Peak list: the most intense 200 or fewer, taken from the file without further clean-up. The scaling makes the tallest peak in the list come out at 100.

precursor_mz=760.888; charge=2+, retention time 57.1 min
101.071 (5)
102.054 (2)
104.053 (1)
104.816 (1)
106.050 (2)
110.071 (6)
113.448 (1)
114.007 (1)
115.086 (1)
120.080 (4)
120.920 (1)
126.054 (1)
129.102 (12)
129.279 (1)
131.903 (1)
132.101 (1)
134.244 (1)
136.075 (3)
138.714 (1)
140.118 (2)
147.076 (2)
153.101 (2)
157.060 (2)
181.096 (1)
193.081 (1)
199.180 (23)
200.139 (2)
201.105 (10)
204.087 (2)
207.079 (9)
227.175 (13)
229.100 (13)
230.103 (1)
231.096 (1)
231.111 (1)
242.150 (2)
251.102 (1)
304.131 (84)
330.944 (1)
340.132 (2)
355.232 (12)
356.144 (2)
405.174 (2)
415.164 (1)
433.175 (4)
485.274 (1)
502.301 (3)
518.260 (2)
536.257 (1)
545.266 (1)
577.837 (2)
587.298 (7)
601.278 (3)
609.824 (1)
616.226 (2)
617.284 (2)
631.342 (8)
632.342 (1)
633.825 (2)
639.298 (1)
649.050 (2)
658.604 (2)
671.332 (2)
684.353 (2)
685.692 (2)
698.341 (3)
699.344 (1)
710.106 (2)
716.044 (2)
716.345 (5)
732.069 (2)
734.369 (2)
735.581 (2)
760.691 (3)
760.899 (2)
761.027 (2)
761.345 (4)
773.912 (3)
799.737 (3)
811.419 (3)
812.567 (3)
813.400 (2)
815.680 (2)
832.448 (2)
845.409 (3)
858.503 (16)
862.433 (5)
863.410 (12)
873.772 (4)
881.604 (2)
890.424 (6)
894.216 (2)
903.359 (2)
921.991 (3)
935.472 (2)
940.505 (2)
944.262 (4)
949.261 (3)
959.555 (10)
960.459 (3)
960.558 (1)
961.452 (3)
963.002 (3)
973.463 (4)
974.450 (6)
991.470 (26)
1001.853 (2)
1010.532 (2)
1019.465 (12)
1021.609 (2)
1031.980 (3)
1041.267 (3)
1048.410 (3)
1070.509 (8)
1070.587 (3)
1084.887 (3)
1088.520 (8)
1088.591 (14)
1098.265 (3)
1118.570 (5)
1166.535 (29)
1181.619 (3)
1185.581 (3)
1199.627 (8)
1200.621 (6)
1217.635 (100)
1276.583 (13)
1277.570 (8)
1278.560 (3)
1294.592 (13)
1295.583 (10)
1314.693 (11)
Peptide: LIQFEKVTEEPMG 0.99
PTMs: none | Formula: C68H109N15O22S | Calculated mass: 1519.7592 Da | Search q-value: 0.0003 | From protein: 55 kDa erythrocyte membrane protein (MPP1, Q17QN6) | Position in protein: 71-83 | Species: Bos taurus | Neutral mass: 1519.761 Da
Ion assignments:
1217.635,b10
304.131,y3
1166.535,y10
199.180,a2
858.503,b7
1088.591,b9
229.100,int. PM
227.175,b2
1276.583,y11-H2O
1294.592,y11
1019.465,y9
355.232,b3
1314.693,b11
959.555,b8
201.105,int. PM-CO
207.079,y2
1199.627,b10-H2O
631.342,b5
1277.570,y11-NH3
1200.621,b10-H2O isotope
890.424,y8
101.071,imm(Q)
433.175,y4
120.080,imm(F)
1070.587,b9-H2O
502.301,b4
356.144,int. EEP
518.260,int. IQFE
102.054,imm(E)
405.174,int. QFE
242.150,int. IQ
415.164,y4-H2O
231.096,int. TE
485.274,b4-NH3
632.342,b5 isotope
104.053,imm(M)
960.558,b8 isotope
230.103,int. PM isotope

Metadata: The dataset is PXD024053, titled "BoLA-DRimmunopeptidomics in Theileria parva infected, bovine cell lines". Sample from Bos taurus. No enzymatic digestion preceded the measurement of these peptides.